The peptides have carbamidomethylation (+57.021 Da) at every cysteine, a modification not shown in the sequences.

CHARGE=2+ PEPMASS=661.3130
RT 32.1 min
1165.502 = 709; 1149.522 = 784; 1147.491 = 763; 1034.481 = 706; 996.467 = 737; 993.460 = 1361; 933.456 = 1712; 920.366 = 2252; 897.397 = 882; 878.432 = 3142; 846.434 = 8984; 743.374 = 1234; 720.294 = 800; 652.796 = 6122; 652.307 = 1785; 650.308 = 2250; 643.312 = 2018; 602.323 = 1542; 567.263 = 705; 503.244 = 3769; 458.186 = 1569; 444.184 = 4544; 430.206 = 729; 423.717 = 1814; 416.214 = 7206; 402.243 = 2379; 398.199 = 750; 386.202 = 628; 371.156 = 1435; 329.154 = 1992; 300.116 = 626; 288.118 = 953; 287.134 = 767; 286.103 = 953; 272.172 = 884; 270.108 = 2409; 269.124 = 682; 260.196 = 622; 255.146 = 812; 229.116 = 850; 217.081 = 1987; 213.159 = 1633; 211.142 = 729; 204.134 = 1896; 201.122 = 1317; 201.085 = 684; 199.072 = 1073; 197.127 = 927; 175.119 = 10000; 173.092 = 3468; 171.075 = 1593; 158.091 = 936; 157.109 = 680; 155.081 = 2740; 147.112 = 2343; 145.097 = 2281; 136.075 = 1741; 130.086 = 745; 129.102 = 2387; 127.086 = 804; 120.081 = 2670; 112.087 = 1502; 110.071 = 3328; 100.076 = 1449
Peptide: ATDTSPVFSPDGK (90%)
Formula: C57H88N14O22; Backbone bonds with an ion: 9 of 12; Measured neutral mass: 1320.611 Da; Order not shown by the fragments: A1-T2, P6-V7, P10-D11
Peak labels: 846.434 y_8, 416.214 y_4, 652.796 parent-NH3²⁺, 503.244 y_5, 173.092 b_2, 155.081 b_2-H2O, 120.081 Imm-F, 270.108 b_3-H2O, 129.102 y_1-H2O, 147.112 y_1, 145.097 a_2, 650.308 y_6, 217.081 int TD, 204.134 y_2, 423.717 y_8²⁺, 652.307 parent-H2O²⁺, 933.456 y_9, 458.186 b_5-H2O, 371.156 b_4-H2O, 199.072 int TD-H2O, 288.118 b_3, 197.127 int PV, 1149.522 y_11, 398.199 y_4-H2O, 130.086 y_1-NH3, 300.116 int SPD
Probably mixed in: RGDDFEAELNR (2+, m/z 661.31): 175.119 y_1, 329.154 b_3, 402.243 y_3, 444.184 b_4, 602.323 y_5, 720.294 b_6, 878.432 y_7, 920.366 b_8, 993.460 y_8, 1147.491 b_10, 1165.502 y_10

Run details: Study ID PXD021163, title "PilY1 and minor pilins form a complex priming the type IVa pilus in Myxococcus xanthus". Source organism: Myxococcus xanthus DK 1622. Recorded for this sample: strain: DK1622 derivative. The sample was digested using trypsin. Measured on Q Exactive.